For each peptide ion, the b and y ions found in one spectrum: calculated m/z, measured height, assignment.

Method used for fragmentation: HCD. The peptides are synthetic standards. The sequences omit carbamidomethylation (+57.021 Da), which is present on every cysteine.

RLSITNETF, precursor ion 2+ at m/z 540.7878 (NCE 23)
166.086 779 y1
267.134 609 y2
343.203 40 b6++
396.177 40 y3
407.725 320 b7++
458.248 519 b8++
510.219 60 y4
571.356 260 b5
685.399 240 b6
814.442 999 b7
915.489 799 b8

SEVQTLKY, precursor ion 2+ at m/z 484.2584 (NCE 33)
182.081 250 y1
217.082 999 b2
310.176 519 y2
316.150 100 b3
376.221 30 y6++
423.260 110 y3
444.209 20 b4
524.308 250 y4
545.257 20 b5
652.366 190 y5
658.341 20 b6
751.435 350 y6
880.477 30 y7

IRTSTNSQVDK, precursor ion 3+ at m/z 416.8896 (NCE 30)
147.113 559 y1
186.124 20 b3++
229.640 40 b4++
262.140 789 y2
270.192 250 b2
288.653 100 y5++
361.208 999 y3
371.240 240 b3
380.701 290 b7++
458.272 559 b4
489.267 250 y4
559.320 649 b5
568.289 60 y10++
576.299 639 y5
673.363 579 b6
690.342 320 y6
760.395 190 b7
888.453 30 b8

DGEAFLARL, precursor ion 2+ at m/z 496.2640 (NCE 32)
132.102 40 y1
173.056 320 b2
288.203 90 y2
302.098 500 b3
310.200 20 y5++
359.240 470 y3
373.135 120 b4
472.324 709 y4
520.204 20 b5
619.393 989 y5
690.430 999 y6
819.472 90 y7
860.426 10 b8
876.494 10 y8

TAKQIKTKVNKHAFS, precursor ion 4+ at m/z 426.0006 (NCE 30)
106.050 793 y1
173.092 470 b2
253.118 617 y2
301.187 88 b3
335.716 59 b6++
352.180 29 y6++
386.240 29 b7++
401.714 59 y7++
429.246 323 b4
450.287 235 b8++
459.949 264 b12+++
465.761 88 y8++
483.628 940 b13+++
499.821 59 b9++
510.303 999 y13+++
516.285 353 y9++
532.651 529 b14+++
533.982 970 y14+++
542.330 235 b5
556.843 88 b10++
580.333 294 y10++
620.890 118 b11++
636.875 206 y11++
670.425 59 b6
700.904 353 y12++
703.352 147 y6
724.938 59 b13++
802.421 88 y7
930.516 29 y8

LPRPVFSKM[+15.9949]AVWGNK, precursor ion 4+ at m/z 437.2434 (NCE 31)
147.113 400 y1
211.144 120 b2
232.653 20 b4++
252.632 20 y4++
261.156 110 y2
282.187 20 b5++
318.177 280 y3
358.204 10 b9+++
367.245 50 b3
381.883 40 b10+++
399.237 10 b7++
411.202 20 y7++
464.298 120 b4
475.250 80 y8++
504.257 619 y4
512.610 50 y13+++
518.766 80 y9++
536.802 30 b9++
544.961 999 y14+++
563.366 90 b5
572.321 100 b10++
592.300 50 y10++
621.855 20 b11++
674.362 170 y6
690.361 40 y12++
710.435 30 b6
797.467 20 b7
821.397 120 y7
925.562 30 b8

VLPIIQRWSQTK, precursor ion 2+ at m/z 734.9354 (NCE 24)
147.113 40 y1
213.160 40 b2
248.160 30 y2
463.251 10 y4
628.859 999 y10++
649.330 10 y5
685.401 40 y11++
805.432 10 y6
933.490 40 y7
1046.574 20 y8
1221.710 30 b10
1256.711 80 y10

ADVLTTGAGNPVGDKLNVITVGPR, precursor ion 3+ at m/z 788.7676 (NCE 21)
187.071 20 b2
286.140 450 b3
329.193 40 y3
371.235 70 y7++
399.224 230 b4
428.262 20 y4
500.271 190 b5
529.309 50 y5
548.846 10 y10++
601.319 60 b6
634.870 70 y12++
642.393 80 y6
658.341 40 b7
729.378 80 b8
732.930 170 y14++
741.462 20 y7
755.399 20 b16++
786.399 20 b9
789.952 90 y15++
812.420 30 b17++
818.462 460 y16++
853.981 210 y17++
855.505 60 y8
861.955 60 b18++
882.492 809 y18++
900.442 40 b10
933.016 729 y19++
968.589 20 y9
983.539 999 y20++
1040.081 220 y21++
1089.616 20 y22++
1096.563 10 b12

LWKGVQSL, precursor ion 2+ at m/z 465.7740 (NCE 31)
132.102 829 y1
219.134 939 y2
300.171 450 b2
347.193 120 y3
428.266 100 b3
485.287 200 b4
584.355 170 b5
631.377 999 y6
712.414 120 b6
799.446 280 b7
817.457 579 y7

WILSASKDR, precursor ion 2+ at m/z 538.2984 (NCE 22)
175.119 100 y1
290.146 20 y2
300.171 579 b2
388.717 380 y7++
413.255 120 b3
418.241 20 y3
445.259 100 y8++
500.287 30 b4
505.273 110 y4
576.310 120 y5
663.342 390 y6
776.426 999 y7
889.510 50 y8
901.478 80 b8

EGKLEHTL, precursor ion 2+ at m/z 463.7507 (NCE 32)
132.102 430 y1
233.150 999 y2
347.680 291 b6++
370.208 569 y3
398.203 860 b7++
557.293 278 b5
612.335 354 y5
694.352 493 b6

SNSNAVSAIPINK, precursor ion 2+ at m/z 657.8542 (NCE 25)
147.113 40 y1
202.082 130 b2
261.156 80 y2
289.114 50 b3
374.240 10 y3
403.157 30 b4
471.293 999 y4
474.194 170 b5
557.317 10 y11++
573.263 80 b6
584.377 80 y5
655.414 110 y6
660.295 20 b7
731.332 50 b8
742.446 539 y7
841.514 300 y8
844.416 100 b9
912.551 110 y9
1026.594 70 y10
1054.553 10 b11
1113.626 80 y11

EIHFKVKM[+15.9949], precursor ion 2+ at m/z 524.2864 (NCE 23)
166.053 260 y1
243.134 40 b2
294.148 80 y2
380.193 220 b3
393.217 40 y3
403.223 999 y6++
441.763 110 b7++
459.765 210 y7++
521.312 110 y4
527.261 50 b4
655.356 30 b5
668.380 270 y5
754.425 70 b6
805.439 160 y6
882.520 90 b7